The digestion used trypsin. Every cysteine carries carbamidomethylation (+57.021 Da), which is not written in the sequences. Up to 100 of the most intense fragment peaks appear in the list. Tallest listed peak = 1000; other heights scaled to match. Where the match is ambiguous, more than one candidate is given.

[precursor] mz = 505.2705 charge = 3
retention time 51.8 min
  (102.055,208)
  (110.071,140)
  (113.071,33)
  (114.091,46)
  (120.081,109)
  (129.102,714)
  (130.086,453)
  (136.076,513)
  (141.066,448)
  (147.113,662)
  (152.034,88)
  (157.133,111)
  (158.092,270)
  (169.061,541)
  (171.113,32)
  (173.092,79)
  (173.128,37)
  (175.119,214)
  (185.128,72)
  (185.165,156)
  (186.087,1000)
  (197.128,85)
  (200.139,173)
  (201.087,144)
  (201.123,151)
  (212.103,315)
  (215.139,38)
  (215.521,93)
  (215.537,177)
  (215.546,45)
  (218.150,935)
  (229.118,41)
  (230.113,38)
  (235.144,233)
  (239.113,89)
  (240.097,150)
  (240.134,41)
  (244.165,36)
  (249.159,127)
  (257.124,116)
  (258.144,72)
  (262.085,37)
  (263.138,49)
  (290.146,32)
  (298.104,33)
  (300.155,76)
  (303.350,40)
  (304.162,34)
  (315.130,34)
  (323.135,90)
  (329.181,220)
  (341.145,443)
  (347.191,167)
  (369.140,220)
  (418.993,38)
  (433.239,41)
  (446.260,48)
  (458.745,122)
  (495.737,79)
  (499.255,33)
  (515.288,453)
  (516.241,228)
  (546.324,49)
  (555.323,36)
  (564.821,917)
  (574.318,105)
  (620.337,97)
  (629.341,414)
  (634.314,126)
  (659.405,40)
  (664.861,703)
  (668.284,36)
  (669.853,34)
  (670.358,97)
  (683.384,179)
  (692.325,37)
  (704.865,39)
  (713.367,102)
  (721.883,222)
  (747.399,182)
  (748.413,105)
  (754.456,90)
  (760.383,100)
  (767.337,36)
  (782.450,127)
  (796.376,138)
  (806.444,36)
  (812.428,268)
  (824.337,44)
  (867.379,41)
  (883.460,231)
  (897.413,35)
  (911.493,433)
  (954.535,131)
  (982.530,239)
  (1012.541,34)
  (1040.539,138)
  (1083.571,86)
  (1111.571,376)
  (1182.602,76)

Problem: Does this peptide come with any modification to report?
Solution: No, there is none to report.

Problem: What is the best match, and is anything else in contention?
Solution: ANAEVLRGEGAVEAK (confidence 0.99)

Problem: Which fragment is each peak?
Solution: y1 at 147.113 | y2 at 218.150 | y3 at 347.191 | y4 at 446.260 | y6 at 574.318 | y8 at 760.383 | y9^2 at 458.745 | y10^2 at 515.288 | y11^2 at 564.821 | y12^2 at 629.341 | y13^2 at 664.861 | y14^2 at 721.883 | b2 at 186.087 | b3 at 257.124 | b10^2 at 499.255 | y1-H2O at 129.102 | y1-NH3 at 130.086 | y2-H2O at 200.139 | y2-NH3 at 201.123 | y3-H2O at 329.181 | y10-NH3 at 1012.541 | y12-H2O^2 at 620.337 | y14-NH3^2 at 713.367 | b2-NH3 at 169.061 | b3-H2O at 239.113 | b3-NH3 at 240.097 | b4-NH3 at 369.140 | a2 at 158.092 | int AV at 171.113 | int AE-CO at 173.092 | int AE at 201.087 | int EV at 229.118 | int AEV at 300.155 | int NAE at 315.130 | E immonium at 102.055

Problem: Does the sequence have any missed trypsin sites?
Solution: The count is 1, after R7.